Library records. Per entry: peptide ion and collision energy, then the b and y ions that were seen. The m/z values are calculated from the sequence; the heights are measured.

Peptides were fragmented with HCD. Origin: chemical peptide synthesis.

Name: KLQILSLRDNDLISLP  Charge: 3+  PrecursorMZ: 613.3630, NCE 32
mz 116.071 abund 1000 <y1>
mz 229.155 abund 99 <y2>
mz 242.186 abund 36 <b2>
mz 370.245 abund 28 <b3>
mz 483.329 abund 41 <b4>
mz 596.413 abund 36 <b5>
mz 648.867 abund 605 <b11^2+>
mz 705.409 abund 571 <b12^2+>
mz 761.951 abund 169 <b13^2+>
mz 805.467 abund 268 <b14^2+>
mz 862.009 abund 25 <b15^2+>

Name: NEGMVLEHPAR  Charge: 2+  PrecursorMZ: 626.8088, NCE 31
mz 175.119 abund 1000 <y1>
mz 244.093 abund 300 <b2>
mz 246.156 abund 33 <y2>
mz 301.114 abund 365 <b3>
mz 343.209 abund 281 <y3>
mz 361.701 abund 36 <y6^2+>
mz 411.235 abund 33 <y7^2+>
mz 432.155 abund 98 <b4>
mz 480.268 abund 298 <y4>
mz 505.266 abund 101 <y9^2+>
mz 531.223 abund 69 <b5>
mz 569.787 abund 37 <y10^2+>
mz 609.310 abund 971 <y5>
mz 722.394 abund 438 <y6>
mz 821.463 abund 365 <y7>
mz 952.503 abund 126 <y8>
mz 1009.525 abund 226 <y9>

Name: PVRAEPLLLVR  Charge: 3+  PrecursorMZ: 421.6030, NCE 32
mz 175.119 abund 291 <y1>
mz 177.118 abund 9 <b3^2+>
mz 194.139 abund 19 <y3^2+>
mz 197.128 abund 35 <b2>
mz 212.637 abund 23 <b4^2+>
mz 250.681 abund 30 <y4^2+>
mz 274.187 abund 212 <y2>
mz 277.158 abund 260 <b5^2+>
mz 325.685 abund 1000 <b6^2+>
mz 353.230 abund 19 <b3>
mz 355.750 abund 79 <y6^2+>
mz 382.227 abund 63 <b7^2+>
mz 387.271 abund 716 <y3>
mz 424.267 abund 29 <b4>
mz 500.355 abund 897 <y4>
mz 533.840 abund 69 <y9^2+>
mz 553.309 abund 586 <b5>
mz 583.374 abund 167 <y10^2+>
mz 613.440 abund 170 <y5>
mz 650.362 abund 119 <b6>
mz 710.492 abund 90 <y6>
mz 763.446 abund 317 <b7>
mz 876.530 abund 39 <b8>

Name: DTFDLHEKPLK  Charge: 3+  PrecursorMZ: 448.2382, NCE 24
mz 147.113 abund 38 <y1>
mz 217.082 abund 143 <b2>
mz 260.197 abund 5 <y2>
mz 307.697 abund 4 <y5^2+>
mz 357.250 abund 32 <y3>
mz 364.150 abund 3 <b3>
mz 376.227 abund 53 <y6^2+>
mz 432.769 abund 150 <y7^2+>
mz 479.177 abund 5 <b4>
mz 485.345 abund 15 <y4>
mz 490.282 abund 228 <y8^2+>
mz 542.259 abund 4 <b9^2+>
mz 563.816 abund 1000 <y9^2+>
mz 598.801 abund 7 <b10^2+>
mz 614.340 abund 60 <y10^2+>
mz 751.446 abund 19 <y6>
mz 864.530 abund 4 <y7>
mz 979.557 abund 3 <y8>

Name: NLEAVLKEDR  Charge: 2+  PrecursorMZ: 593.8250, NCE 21
mz 175.119 abund 505 <y1>
mz 228.134 abund 821 <b2>
mz 290.146 abund 1000 <y2>
mz 357.177 abund 196 <b3>
mz 419.188 abund 392 <y3>
mz 428.214 abund 389 <b4>
mz 480.261 abund 604 <y8^2+>
mz 527.282 abund 434 <b5>
mz 536.803 abund 178 <y9^2+>
mz 547.283 abund 533 <y4>
mz 640.366 abund 225 <b6>
mz 660.367 abund 789 <y5>
mz 759.436 abund 374 <y6>
mz 830.473 abund 873 <y7>
mz 897.504 abund 600 <b8>
mz 959.516 abund 979 <y8>
mz 1012.531 abund 556 <b9>

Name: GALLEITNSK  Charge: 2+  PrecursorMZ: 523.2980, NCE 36
mz 129.066 abund 130 <b2>
mz 147.113 abund 85 <y1>
mz 234.145 abund 300 <y2>
mz 242.150 abund 970 <b3>
mz 348.188 abund 438 <y3>
mz 355.234 abund 51 <b4>
mz 402.727 abund 13 <y7^2+>
mz 449.235 abund 754 <y4>
mz 484.277 abund 21 <b5>
mz 562.320 abund 653 <y5>
mz 691.362 abund 1000 <y6>
mz 804.446 abund 591 <y7>
mz 917.530 abund 65 <y8>

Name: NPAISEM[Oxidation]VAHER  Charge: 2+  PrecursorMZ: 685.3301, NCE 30
mz 175.119 abund 86 <y1>
mz 212.103 abund 648 <b2>
mz 283.140 abund 605 <b3>
mz 304.162 abund 96 <y2>
mz 396.224 abund 192 <b4>
mz 441.220 abund 164 <y3>
mz 483.256 abund 41 <b5>
mz 487.722 abund 69 <y8^2+>
mz 512.258 abund 195 <y4>
mz 544.264 abund 80 <y9^2+>
mz 579.782 abund 139 <y10^2+>
mz 611.326 abund 95 <y5>
mz 612.299 abund 25 <b6>
mz 628.309 abund 494 <y11^2+>
mz 758.361 abund 111 <y6>
mz 759.334 abund 31 <b7>
mz 858.403 abund 31 <b8>
mz 887.404 abund 173 <y7>
mz 929.440 abund 22 <b9>
mz 974.436 abund 1000 <y8>
mz 1066.499 abund 29 <b10>
mz 1087.520 abund 455 <y9>
mz 1158.557 abund 160 <y10>
mz 1195.541 abund 10 <b11>

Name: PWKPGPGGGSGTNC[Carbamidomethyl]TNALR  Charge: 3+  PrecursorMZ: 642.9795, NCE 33
mz 175.119 abund 414 <y1>
mz 284.139 abund 686 <b2>
mz 288.203 abund 136 <y2>
mz 359.240 abund 203 <y3>
mz 360.695 abund 60 <b7^2+>
mz 367.684 abund 74 <y6^2+>
mz 389.206 abund 46 <b8^2+>
mz 412.234 abund 205 <b3>
mz 424.706 abund 48 <y7^2+>
mz 473.283 abund 346 <y4>
mz 540.267 abund 68 <b12^2+>
mz 566.309 abund 83 <b5>
mz 574.331 abund 681 <y5>
mz 575.767 abund 45 <y11^2+>
mz 597.289 abund 63 <b13^2+>
mz 677.304 abund 49 <b14^2+>
mz 681.315 abund 303 <y14^2+>
mz 709.826 abund 166 <y15^2+>
mz 734.361 abund 681 <y6>
mz 758.352 abund 1000 <y16^2+>
mz 822.400 abund 675 <y17^2+>
mz 834.426 abund 79 <b9>
mz 848.404 abund 619 <y7>
mz 915.439 abund 243 <y18^2+>
mz 921.458 abund 69 <b10>
mz 949.452 abund 115 <y8>
mz 978.479 abund 85 <b11>
mz 1006.473 abund 172 <y9>
mz 1264.570 abund 89 <y13>

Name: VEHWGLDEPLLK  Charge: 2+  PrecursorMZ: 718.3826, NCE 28
mz 147.113 abund 357 <y1>
mz 229.118 abund 34 <b2>
mz 260.197 abund 146 <y2>
mz 366.177 abund 541 <b3>
mz 373.281 abund 16 <y3>
mz 470.334 abund 231 <y4>
mz 532.246 abund 94 <b9^2+>
mz 535.798 abund 49 <y9^2+>
mz 552.257 abund 132 <b4>
mz 588.788 abund 35 <b10^2+>
mz 599.376 abund 125 <y5>
mz 604.327 abund 1000 <y10^2+>
mz 609.278 abund 86 <b5>
mz 668.848 abund 82 <y11^2+>
mz 714.403 abund 89 <y6>
mz 722.362 abund 55 <b6>
mz 827.487 abund 44 <y7>
mz 837.389 abund 80 <b7>
mz 884.509 abund 424 <y8>
mz 966.432 abund 130 <b8>
mz 1070.588 abund 398 <y9>
mz 1176.568 abund 106 <b10>
mz 1207.647 abund 52 <y10>
mz 1289.652 abund 77 <b11>

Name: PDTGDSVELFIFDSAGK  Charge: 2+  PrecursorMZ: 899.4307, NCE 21
mz 147.113 abund 203 <y1>
mz 204.134 abund 220 <y2>
mz 213.087 abund 312 <b2>
mz 314.135 abund 193 <b3>
mz 362.203 abund 366 <y4>
mz 371.156 abund 207 <b4>
mz 477.230 abund 220 <y5>
mz 486.183 abund 751 <b5>
mz 573.215 abund 159 <b6>
mz 624.299 abund 711 <y6>
mz 672.284 abund 440 <b7>
mz 737.383 abund 653 <y7>
mz 793.391 abund 405 <y15^2+>
mz 801.326 abund 396 <b8>
mz 884.451 abund 1000 <y8>
mz 914.410 abund 570 <b9>
mz 997.535 abund 607 <y9>
mz 1061.479 abund 251 <b10>
mz 1126.578 abund 986 <y10>
mz 1174.563 abund 320 <b11>
mz 1225.646 abund 269 <y11>
mz 1312.678 abund 749 <y12>
mz 1321.631 abund 158 <b12>
mz 1484.727 abund 280 <y14>
mz 1585.774 abund 238 <y15>